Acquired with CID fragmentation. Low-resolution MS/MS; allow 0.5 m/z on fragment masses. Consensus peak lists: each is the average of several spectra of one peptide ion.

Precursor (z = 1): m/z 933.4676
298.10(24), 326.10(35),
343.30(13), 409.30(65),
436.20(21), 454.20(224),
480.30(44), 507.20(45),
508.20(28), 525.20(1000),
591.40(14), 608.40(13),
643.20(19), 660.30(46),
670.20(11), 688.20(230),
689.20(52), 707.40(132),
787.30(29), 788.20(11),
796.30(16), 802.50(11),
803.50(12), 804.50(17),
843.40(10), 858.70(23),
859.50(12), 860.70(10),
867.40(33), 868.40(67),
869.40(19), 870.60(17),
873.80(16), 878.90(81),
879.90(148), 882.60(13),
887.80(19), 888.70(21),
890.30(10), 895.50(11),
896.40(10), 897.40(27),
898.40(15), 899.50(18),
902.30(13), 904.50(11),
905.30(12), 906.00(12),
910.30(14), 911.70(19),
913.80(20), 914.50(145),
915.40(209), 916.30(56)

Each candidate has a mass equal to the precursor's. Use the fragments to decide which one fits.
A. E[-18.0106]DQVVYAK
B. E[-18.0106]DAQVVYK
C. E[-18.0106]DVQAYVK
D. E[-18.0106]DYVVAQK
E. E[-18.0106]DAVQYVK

Result: C, E[-18.0106]DVQAYVK. Matched b and y ion counts: 4 for A, 6 for B, 9 for C, 2 for D and 6 for E.

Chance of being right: 99%
Assigned peaks: 298.10: a3; 436.20: b4-H2O; 454.20: b4; 480.30: y4; 507.20: b5-H2O; 525.20: b5; 688.20: b6; 689.20: b6 13C; 707.40: y6; 787.30: b7; 788.20: b7 13C; 915.40: precursor-H2O